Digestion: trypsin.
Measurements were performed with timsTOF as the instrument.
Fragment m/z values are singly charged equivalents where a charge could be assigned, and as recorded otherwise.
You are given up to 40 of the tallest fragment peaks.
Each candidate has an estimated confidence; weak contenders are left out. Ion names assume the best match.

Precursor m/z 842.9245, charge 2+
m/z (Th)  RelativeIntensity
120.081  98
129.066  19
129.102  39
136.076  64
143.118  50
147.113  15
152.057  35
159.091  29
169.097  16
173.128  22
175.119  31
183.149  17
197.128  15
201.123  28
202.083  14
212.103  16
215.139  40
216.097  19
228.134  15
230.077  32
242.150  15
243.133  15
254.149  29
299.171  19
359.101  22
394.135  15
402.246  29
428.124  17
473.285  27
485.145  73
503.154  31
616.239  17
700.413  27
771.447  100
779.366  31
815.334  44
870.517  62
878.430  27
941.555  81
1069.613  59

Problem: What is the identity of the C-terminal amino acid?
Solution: Arginine, R.

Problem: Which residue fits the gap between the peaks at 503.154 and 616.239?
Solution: Observed difference: 113.085. Matching residue: leucine or isoleucine (L/I). Residue mass: 113.084.

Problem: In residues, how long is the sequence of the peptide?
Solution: Residues: 17.

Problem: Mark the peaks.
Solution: 175.119 [y1 +R] | 402.246 [y4 +GGI] | 473.285 [y5 +A] | 700.413 [y7 +NI] | 771.447 [y8 +A] | 870.517 [y9 +V] | 941.555 [y10 +A] | 1069.613 [y11 +Q] | 359.101 [b3 +[Gln->pyro-Glu]-QC[Carbamidomethyl]S] | 503.154 [b5 +SG] | 616.239 [b6 +L] | 815.334 [b8 +QA] | 428.124 [b4-H2O] | 485.145 [b5-H2O] | 129.066 [internal AG] | 228.134 [internal NI] | 242.150 [internal LQ] | 299.171 [internal GLQ]

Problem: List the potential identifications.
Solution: [Gln->pyro-Glu]-QC[Carbamidomethyl]SSGLQAVANIAGGIR
Estimated confidence: 99%

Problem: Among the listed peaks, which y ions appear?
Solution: y1, y4, y5, y7, y8, y9, y10 and y11.

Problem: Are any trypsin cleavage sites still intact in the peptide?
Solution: None present.

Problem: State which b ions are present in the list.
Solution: b3, b5, b6 and b8.

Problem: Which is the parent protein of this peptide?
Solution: 3-ketoacyl-CoA thiolase A, peroxisomal (Acaa1a, Q921H8), residues 122 to 138; number of other genes with the same peptide: 1.